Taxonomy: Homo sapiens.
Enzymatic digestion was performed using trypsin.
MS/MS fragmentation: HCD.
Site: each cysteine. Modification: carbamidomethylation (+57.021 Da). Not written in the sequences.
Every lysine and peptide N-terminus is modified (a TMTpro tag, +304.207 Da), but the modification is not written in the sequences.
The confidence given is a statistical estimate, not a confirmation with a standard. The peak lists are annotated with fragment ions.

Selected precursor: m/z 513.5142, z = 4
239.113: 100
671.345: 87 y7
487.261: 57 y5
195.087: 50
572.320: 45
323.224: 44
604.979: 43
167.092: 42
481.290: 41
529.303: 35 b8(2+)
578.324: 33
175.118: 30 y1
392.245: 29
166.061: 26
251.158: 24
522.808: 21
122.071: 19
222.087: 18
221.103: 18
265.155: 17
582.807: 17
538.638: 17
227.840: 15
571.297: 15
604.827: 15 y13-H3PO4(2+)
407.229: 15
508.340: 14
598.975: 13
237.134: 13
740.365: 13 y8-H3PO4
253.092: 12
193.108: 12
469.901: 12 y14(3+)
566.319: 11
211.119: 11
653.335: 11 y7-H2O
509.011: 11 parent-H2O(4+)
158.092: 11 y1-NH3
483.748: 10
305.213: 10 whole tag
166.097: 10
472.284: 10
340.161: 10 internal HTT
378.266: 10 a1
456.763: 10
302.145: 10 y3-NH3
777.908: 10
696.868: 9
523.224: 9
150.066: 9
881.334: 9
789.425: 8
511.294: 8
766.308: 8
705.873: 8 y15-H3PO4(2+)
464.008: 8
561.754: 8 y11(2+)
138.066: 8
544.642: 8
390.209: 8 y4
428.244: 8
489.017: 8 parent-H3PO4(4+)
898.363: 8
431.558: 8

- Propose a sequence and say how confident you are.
  1) THTTALAGRS(ph)PSPASGR, highly likely, 85%
2) T(ph)HTTALAGRSPSPASGR, less likely, 5%